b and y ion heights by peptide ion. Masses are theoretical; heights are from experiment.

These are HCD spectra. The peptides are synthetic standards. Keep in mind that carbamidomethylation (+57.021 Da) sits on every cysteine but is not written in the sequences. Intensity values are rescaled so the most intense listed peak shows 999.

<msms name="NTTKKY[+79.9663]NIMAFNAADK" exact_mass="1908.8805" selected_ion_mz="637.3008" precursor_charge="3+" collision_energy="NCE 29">
<masses>147.113 216.098 262.140 333.177 404.214 408.686 434.205 465.708 490.747 518.257 522.250 587.770 623.289 665.325 696.823 733.331 736.362 753.844 789.363 797.378 816.365 847.902 867.403 882.395 898.426 930.408 980.487 1043.492</masses>
<heights>180 160 140 60 70 20 60 100 30 140 210 110 70 390 30 30 999 40 60 80 30 180 729 80 50 30 70 30</heights>
<assignment>"y1" "b2" "y2" "y3" "y4" "b6^2" "y8^2" "b7^2" "y9^2" "y5" "b8^2" "b9^2" "b10^2" "y6" "b11^2" "y12^2" "y7" "b12^2" "b13^2" "y13^2" "b6" "y14^2" "y8" "b15^2" "y15^2" "b7" "y9" "b8"</assignment>
</msms>

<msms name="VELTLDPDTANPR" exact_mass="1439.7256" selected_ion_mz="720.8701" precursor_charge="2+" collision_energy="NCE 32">
<masses>175.119 229.118 272.172 342.202 385.693 386.215 443.250 457.252 558.299 671.361 673.326 770.379 885.406 998.490 1099.538 1212.622</masses>
<heights>10 430 60 80 50 20 110 30 200 10 30 999 280 150 170 80</heights>
<assignment>"y1" "b2" "y2" "b3" "y7^2" "y3" "b4" "y4" "y5" "b6" "y6" "y7" "y8" "y9" "y10" "y11"</assignment>
</msms>

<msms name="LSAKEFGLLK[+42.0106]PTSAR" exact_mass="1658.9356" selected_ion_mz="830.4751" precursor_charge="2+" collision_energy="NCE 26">
<masses>175.119 333.188 400.255 529.298 531.289 676.366 694.898 701.394 730.417 733.388 773.933 814.478 846.472 927.562 959.556 984.584 1129.662 1131.652 1260.695 1388.790</masses>
<heights>80 30 170 470 949 300 410 539 370 120 180 579 250 220 200 939 410 999 739 40</heights>
<assignment>"y1" "y3" "b4" "b5" "y5" "b6" "y12^2" "y6" "y13^2" "b7" "y14^2" "y7" "b8" "y8" "b9" "y9" "b10" "y10" "y11" "y12"</assignment>
</msms>

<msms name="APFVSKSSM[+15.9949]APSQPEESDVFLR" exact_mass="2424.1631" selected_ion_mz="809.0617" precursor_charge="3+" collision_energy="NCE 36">
<masses>169.097 175.119 288.203 316.166 415.234 435.271 497.746 534.340 546.272 630.361 649.367 736.399 865.441 951.460 994.484 1022.498 1091.537 1306.627 1403.680</masses>
<heights>200 150 20 140 80 70 20 230 100 20 50 210 250 60 220 70 999 80 110</heights>
<assignment>"b2" "y1" "y2" "b3" "b4" "y3" "y8^2" "y4" "y9^2" "b6" "y5" "y6" "y7" "b9" "y8" "b10" "y9" "y11" "y12"</assignment>
</msms>

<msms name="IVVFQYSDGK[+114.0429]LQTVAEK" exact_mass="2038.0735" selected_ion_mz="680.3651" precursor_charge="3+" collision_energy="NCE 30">
<masses>147.113 213.160 312.228 347.193 446.261 459.297 515.798 544.309 547.309 601.822 645.338 675.367 726.870 788.451 790.899 864.434 913.968 963.502 1030.589 1087.611 1202.638 1289.670 1452.733</masses>
<heights>160 999 150 420 140 20 30 80 270 40 60 300 300 390 120 370 370 120 50 240 150 280 200</heights>
<assignment>"y1" "b2" "b3" "y3" "y4" "b4" "y8^2" "y9^2" "y5" "y10^2" "y11^2" "y6" "y12^2" "y7" "y13^2" "y14^2" "y15^2" "y16^2" "y8" "y9" "y10" "y11" "y12"</assignment>
</msms>

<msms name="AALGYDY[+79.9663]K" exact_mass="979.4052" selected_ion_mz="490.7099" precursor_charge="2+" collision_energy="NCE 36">
<masses>143.081 147.113 256.166 313.187 334.620 390.142 505.169 668.233 725.254 838.338 909.375</masses>
<heights>270 90 30 10 10 959 490 280 999 180 20</heights>
<assignment>"b2" "y1" "b3" "b4" "y4^2" "y2" "y3" "y4" "y5" "y6" "y7"</assignment>
</msms>

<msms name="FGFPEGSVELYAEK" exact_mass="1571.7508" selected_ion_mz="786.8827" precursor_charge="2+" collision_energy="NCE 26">
<masses>147.113 205.097 276.155 347.193 352.166 510.256 578.261 611.304 623.340 684.838 752.383 851.451 938.483 995.504 1124.547 1221.600</masses>
<heights>10 60 10 30 60 30 20 999 30 170 40 30 30 130 70 320</heights>
<assignment>"y1" "b2" "y2" "y3" "b3" "y4" "b5" "y11^2" "y5" "y12^2" "y6" "y7" "y8" "y9" "y10" "y11"</assignment>
</msms>

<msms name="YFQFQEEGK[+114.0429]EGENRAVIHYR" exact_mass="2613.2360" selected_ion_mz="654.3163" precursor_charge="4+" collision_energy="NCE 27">
<masses>311.139 439.198 514.791 548.285 591.299 607.823 634.314 672.344 677.000 714.325 726.023 768.709 817.732 821.924 886.445 950.967 1014.996 1088.530</masses>
<heights>390 210 170 260 100 450 90 649 210 200 999 889 659 500 400 699 270 170</heights>
<assignment>"b2" "b3" "y8^2" "y13^3" "y14^3" "y10^2" "y15^3" "y11^2" "y16^3" "b5" "y17^3" "y18^3" "y19^3" "y13^2" "y14^2" "y15^2" "y16^2" "y17^2"</assignment>
</msms>

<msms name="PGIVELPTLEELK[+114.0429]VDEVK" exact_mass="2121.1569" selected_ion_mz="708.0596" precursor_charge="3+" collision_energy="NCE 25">
<masses>147.113 155.081 246.181 268.166 367.234 375.224 416.232 472.774 490.251 496.277 537.295 589.319 601.817 609.361 658.359 706.413 757.409 767.430 807.461 813.951 831.457 874.477 878.472 920.545 928.007 938.999 944.541 984.549 988.533 1013.059 1049.588 1073.584 1178.630 1202.626 1291.714 1315.710 1416.758 1513.811 1626.895</masses>
<heights>280 430 380 549 400 170 130 230 360 400 180 599 180 919 130 80 999 70 330 370 649 80 370 230 430 80 340 110 50 180 250 290 220 270 90 70 20 120 10</heights>
<assignment>"y1" "b2" "y2" "b3" "b4" "y3" "y6^2" "y7^2" "y4" "b5" "y8^2" "y5" "y9^2" "b6" "y10^2" "b7" "y12^2" "b13^2" "b8" "y13^2" "y6" "b15^2" "y14^2" "b9" "y15^2" "b16^2" "y7" "y16^2" "b17^2" "y17^2" "b10" "y8" "b11" "y9" "b12" "y10" "y11" "y12" "y13"</assignment>
</msms>

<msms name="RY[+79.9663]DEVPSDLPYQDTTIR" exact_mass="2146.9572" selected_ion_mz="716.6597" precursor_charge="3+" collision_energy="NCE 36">
<masses>175.119 288.203 367.196 389.251 490.298 497.254 515.165 605.325 644.208 733.384 743.276 896.447 927.361 993.500 1042.388 1106.584 1155.472 1221.611 1308.643 1405.696</masses>
<heights>160 30 30 40 250 170 180 150 440 310 729 330 30 999 829 40 110 40 30 20</heights>
<assignment>"y1" "y2" "y6^2" "y3" "y4" "y8^2" "b3" "y5" "b4" "y6" "b5" "y7" "b7" "y8" "b8" "y9" "b9" "y10" "y11" "y12"</assignment>
</msms>

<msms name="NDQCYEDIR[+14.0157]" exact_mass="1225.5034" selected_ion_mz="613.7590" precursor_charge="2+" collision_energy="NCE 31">
<masses>189.135 230.077 302.219 355.179 358.136 417.246 435.195 499.224 518.166 546.288 709.352 869.382 997.441 1112.468</masses>
<heights>190 250 999 20 270 220 40 10 70 380 749 899 250 30</heights>
<assignment>"y1" "b2" "y2" "y5^2" "b3" "y3" "y6^2" "y7^2" "b4" "y4" "y5" "y6" "y7" "y8"</assignment>
</msms>